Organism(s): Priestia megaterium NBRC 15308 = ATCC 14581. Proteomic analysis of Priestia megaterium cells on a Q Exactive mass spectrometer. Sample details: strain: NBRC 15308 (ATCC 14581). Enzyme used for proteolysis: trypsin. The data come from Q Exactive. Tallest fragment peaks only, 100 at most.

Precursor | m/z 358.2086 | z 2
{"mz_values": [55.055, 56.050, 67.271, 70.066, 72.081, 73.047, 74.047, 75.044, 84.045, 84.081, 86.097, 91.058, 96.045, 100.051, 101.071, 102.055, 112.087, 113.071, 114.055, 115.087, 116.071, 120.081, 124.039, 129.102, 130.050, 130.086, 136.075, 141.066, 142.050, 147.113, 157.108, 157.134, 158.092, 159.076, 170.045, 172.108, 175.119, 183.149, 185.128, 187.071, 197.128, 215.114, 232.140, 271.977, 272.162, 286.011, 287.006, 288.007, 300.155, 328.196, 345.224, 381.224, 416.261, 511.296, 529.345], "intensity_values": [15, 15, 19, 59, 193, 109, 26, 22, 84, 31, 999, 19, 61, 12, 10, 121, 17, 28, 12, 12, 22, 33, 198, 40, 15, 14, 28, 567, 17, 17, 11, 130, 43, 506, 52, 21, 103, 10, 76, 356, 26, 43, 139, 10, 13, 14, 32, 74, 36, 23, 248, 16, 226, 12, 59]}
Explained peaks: 175.119 y(1)+, 232.140 y(2)+, 345.224 y(3)+, 416.261 y(4)+, 529.345 y(5)+, 187.071 b(2)+, 300.155 b(3)+, 157.108 y(1)-H2O+, 158.092 y(1)-NH3+, 215.114 y(2)-NH3+, 328.196 y(3)-NH3+, 159.076 a(2)+, 272.162 a(3)+, 157.134 internal LA-CO, 185.128 internal LA, 84.045 imm E-H2O, 86.097 imm L/I, 102.055 imm E, 112.087 imm R-NH3
Hits:
1) GELALGR | 99%
PTMs: none
Chemical formula: C30H54N10O10
Explained intensity: 63%
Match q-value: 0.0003
Precursor neutral mass: 714.403 Da